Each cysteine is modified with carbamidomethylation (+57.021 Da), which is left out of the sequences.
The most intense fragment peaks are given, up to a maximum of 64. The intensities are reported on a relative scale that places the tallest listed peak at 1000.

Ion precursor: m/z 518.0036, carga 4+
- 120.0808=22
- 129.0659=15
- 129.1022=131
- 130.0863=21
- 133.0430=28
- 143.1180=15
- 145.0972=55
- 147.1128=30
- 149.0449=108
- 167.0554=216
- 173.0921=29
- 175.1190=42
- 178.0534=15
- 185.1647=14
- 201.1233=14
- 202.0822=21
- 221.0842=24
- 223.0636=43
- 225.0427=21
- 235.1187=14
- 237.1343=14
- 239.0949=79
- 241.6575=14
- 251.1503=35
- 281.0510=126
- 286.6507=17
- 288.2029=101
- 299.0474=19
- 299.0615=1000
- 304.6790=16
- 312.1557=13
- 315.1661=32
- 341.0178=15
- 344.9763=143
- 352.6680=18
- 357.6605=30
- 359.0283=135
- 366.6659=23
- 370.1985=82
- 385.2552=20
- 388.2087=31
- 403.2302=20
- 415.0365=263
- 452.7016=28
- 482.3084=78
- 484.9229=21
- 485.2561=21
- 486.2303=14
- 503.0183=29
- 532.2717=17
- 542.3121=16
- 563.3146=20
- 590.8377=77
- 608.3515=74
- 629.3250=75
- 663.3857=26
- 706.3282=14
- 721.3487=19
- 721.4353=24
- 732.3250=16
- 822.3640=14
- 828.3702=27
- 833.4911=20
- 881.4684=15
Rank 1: TAIKPETSDHCSLPEDLR
Match confidence: 90%
Chemical formula: C86H141N25O32S; Theoretical neutral mass: 2067.9895 Da; Share of listed intensity explained: 12%; Bond coverage: 7 of 17; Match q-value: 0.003; Protein: Lysine-specific histone demethylase 2 (KDM1B, Q8NB78); Precursor neutral mass: 2067.985 Da; Specificity: one end was not made by the enzyme; Stretches of unproven order: T1-A2, I3-K4, P5-L13
Peaks accounted for: 133.04 is imm. C(cam) | 145.10 is a2 | 173.09 is b2 | 175.12 is y1 | 288.20 is y2 | 315.17 is y5^2 | 403.23 is y3 | 486.23 is y8-18^2 | 532.27 is y4 | 629.33 is y5 | 828.37 is y14^2

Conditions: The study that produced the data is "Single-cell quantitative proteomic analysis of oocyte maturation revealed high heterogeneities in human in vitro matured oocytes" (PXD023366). Species of origin: Homo sapiens. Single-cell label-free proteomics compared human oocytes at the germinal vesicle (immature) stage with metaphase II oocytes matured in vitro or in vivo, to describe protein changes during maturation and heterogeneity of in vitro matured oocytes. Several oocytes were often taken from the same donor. Recorded for this sample: material: oocyte (single cell); time: metaphase II; treatment: in vitro maturation. The digestion used trypsin. Mass spectrometer: Q Exactive HF. Fragmentation method: HCD.